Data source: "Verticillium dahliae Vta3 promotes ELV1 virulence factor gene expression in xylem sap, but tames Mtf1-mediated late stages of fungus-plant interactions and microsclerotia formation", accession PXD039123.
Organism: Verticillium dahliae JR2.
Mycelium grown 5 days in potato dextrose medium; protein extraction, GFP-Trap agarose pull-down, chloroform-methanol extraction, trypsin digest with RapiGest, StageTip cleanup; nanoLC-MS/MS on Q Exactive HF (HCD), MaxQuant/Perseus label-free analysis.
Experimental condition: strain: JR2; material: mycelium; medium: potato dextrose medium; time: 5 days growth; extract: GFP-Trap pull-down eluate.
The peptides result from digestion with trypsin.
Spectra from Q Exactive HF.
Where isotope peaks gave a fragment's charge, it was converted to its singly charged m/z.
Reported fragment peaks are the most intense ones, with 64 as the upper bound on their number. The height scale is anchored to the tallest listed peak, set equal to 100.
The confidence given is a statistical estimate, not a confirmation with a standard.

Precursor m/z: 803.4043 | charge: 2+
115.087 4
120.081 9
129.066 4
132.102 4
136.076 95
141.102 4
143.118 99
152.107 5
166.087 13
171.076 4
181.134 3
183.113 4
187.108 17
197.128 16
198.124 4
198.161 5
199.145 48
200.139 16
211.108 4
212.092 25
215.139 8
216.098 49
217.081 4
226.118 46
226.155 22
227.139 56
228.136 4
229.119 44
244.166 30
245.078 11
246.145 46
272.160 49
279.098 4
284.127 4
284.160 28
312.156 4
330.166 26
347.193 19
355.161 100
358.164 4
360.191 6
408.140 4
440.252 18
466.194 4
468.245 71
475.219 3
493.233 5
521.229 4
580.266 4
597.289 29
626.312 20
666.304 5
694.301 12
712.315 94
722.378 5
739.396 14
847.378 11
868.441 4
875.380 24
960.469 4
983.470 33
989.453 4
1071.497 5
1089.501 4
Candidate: LTPQE[Carbamidomethyl]IEDYLTNL
Estimated confidence: 80%
Lower-ranked matches: [Carbamidomethyl]-LTPQEIEDYLTNL (10%)
Protein match: Proteasome subunit alpha type (BJF96_g337, A0A2J8E143)
Annotated peaks, taking the likeliest candidate: {"132.102": "y1", "136.076": "imm Y", "197.128": "b2-H2O", "215.139": "b2", "228.136": "y2-H2O", "229.119": "y2-NH3", "246.145": "y2", "330.166": "y3-NH3", "347.193": "y3", "408.140": "internal-EDY", "440.252": "b4", "626.312": "b5", "722.378": "b6-NH3", "739.396": "b6", "868.441": "b7", "983.470": "b8"}